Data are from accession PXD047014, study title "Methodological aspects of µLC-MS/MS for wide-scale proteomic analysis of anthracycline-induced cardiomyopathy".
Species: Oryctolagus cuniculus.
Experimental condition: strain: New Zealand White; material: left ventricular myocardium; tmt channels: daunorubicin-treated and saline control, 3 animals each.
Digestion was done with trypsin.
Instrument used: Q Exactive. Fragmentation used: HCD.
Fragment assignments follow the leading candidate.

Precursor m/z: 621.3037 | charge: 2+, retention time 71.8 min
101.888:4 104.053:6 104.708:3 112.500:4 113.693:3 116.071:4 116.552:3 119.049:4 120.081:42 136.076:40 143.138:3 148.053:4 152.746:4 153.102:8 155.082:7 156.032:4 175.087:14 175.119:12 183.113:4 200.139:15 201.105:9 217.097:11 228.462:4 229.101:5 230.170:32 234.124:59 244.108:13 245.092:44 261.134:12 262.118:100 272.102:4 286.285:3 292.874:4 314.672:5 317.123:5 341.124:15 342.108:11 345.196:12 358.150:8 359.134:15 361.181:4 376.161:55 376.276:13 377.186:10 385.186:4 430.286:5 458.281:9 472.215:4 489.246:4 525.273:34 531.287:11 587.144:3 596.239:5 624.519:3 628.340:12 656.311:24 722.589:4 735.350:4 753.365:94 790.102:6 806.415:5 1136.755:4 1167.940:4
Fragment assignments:
immonium M	104.053
immonium F	120.081
internal PM-CO	201.105
internal PM	229.101
whole tag	230.170
a2	234.124
b2-H2O	244.108
b2-NH3	245.092
b2	262.118
b3-H2O	358.150
b3-NH3	359.134
b3	376.161
y1	376.276
y4++	377.186
b4-NH3	472.215
b4	489.246
y2	525.273
y3	656.311
y4-H2O	735.350
y4	753.365
Putative peptide: NFNLPMC(mmts)K(tmt)
Confidence: 0.99
Mods: methylthio (MMTS) blocking on C7 and a TMT 6/10/11-plex tag on K8 | Monoisotopic mass: 1240.5969 Da | Mass error: -3.3 ppm | Share of listed intensity explained: 65% | Bonds covered: 6 of 7 | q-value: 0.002 | Source protein: Succinyl-CoA:3-ketoacid-coenzyme A transferase (OXCT1, A0A5F9D0E7) | Organism: Oryctolagus cuniculus | Order taken from the database: N1-F2